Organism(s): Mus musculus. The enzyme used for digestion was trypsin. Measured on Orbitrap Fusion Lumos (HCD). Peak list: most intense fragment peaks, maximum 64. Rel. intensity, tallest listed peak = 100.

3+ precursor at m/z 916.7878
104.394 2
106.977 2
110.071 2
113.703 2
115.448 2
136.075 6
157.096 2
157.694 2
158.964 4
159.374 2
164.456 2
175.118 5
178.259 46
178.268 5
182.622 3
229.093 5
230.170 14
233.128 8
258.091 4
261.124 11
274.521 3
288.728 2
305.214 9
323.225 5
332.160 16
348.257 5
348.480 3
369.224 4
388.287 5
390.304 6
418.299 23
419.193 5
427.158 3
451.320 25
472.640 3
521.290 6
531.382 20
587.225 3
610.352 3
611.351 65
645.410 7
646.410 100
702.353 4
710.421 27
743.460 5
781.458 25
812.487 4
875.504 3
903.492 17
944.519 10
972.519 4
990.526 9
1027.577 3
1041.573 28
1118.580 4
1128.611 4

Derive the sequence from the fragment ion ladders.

Since the precursor at m/z 916.7878 has charge 3+, its neutral mass is 2747.342 Da.

y ions read from the C-terminal end; the starting point is water plus a proton (19.018):
y1 451.320: +432.302 = K(+304.21)
y2 611.351: +160.031 = C(+57.02)
y3 710.421: +99.070 = V
y4 781.458: +71.037 = A
y5 944.519: +163.061 = Y
y6 1041.573: +97.054 = P
y7 1128.611: +87.038 = S
Remainder from the last y ion to MH+: 1619.74 = a gap (residues unknown)

In the b series, reading runs from the N-terminus and begins at a proton (1.007):
b1 418.299: +417.292 = L/I with the terminal +304.21
b2 531.382: +113.083 = L/I
b3 646.410: +115.028 = D
b4 743.460: +97.050 = P
b5 903.492: +160.032 = C(+57.02)
b6 990.526: +87.034 = S
b7 1118.580: +128.054 = Q

From b 1118.580, y 1128.611 and the neutral mass: 502.17 = a gap (residues unknown)

These singly charged ions give only part of the sequence: (tmtpro)-LLDPC(cam)SQ<gap 502.17>SPYAVC(cam)K(tmtpro). Each L may be isoleucine.

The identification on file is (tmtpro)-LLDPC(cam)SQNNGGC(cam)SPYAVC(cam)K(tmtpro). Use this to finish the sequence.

NNGGC(cam) accounts for the 502.17 gap (calc. 502.159).
The whole peptide comes to 2747.333 Da, against 2747.342 measured.

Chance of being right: 0.99
Peaks accounted for:
  646.410 b(3)
  611.351 y(2)
  1041.573 y(6)
  710.421 y(3)
  781.458 y(4)
  451.320 y(1)
  418.299 b(1)
  531.382 b(2)
  903.492 b(5)
  332.160 internal PYA
  261.124 internal PY
  944.519 y(5)
  305.214 whole tag
  990.526 b(6)
  233.128 internal PY-CO
  521.290 y(6)^2
  136.075 immonium Y
  390.304 a(1)
  743.460 b(4)
  419.193 internal SPYA
  229.093 internal NN
  1128.611 y(7)
  1118.580 b(7)
  258.091 internal PC(cam)
  972.519 b(6)-H2O
  875.504 a(5)
  587.225 internal PC(cam)SQN